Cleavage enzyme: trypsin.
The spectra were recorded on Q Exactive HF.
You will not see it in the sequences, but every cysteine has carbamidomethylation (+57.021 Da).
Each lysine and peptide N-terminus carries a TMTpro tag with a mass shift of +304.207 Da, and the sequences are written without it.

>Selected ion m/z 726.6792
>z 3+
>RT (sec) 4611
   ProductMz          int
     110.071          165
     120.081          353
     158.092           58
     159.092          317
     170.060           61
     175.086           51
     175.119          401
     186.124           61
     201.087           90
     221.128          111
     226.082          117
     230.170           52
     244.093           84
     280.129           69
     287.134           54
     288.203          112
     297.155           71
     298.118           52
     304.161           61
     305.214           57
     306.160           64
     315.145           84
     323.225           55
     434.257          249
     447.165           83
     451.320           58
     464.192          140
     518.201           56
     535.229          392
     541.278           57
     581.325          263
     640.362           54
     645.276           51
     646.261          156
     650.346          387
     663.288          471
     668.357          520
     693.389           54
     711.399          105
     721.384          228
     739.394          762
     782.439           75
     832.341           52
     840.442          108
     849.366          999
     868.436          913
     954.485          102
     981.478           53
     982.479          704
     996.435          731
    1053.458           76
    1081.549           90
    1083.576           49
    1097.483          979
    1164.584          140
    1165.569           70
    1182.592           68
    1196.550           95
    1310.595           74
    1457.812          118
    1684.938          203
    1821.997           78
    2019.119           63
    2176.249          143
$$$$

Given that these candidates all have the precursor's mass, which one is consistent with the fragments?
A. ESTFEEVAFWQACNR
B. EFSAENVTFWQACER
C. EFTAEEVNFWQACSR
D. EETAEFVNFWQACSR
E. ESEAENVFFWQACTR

B, which is EFSAENVTFWQACER. Tally of matched b and y ions: 2 for A, 18 for B, 3 for C, 2 for D and 2 for E.

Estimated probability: 99%
Fragment annotation: 849.366 y6, 1097.483 y8, 868.436 b5, 739.394 b4, 996.435 y7, 982.479 b6, 668.357 b3, 663.288 y5, 175.119 y1, 535.229 y4, 650.346 b3-H2O, 120.081 imm(F), 159.092 imm(W), 581.325 b2, 434.257 b1, 721.384 b4-H2O, 646.261 y5-NH3, 1164.584 b8-H2O, 464.192 y3, 226.082 internal-EN-H2O, 840.442 a5, 711.399 a4, 954.485 a6, 1196.550 y9, 1081.549 b7, 201.087 internal-AE, 244.093 internal-EN, 315.145 internal-WQ, 447.165 y3-NH3, 1310.595 y10, 1165.569 b8-NH3, 1182.592 b8, 304.161 y2, 158.092 y1-NH3, 305.214 whole tag, 518.201 y4-NH3, 287.134 y2-NH3, 640.362 a3, 832.341 y6-NH3, 645.276 y5-H2O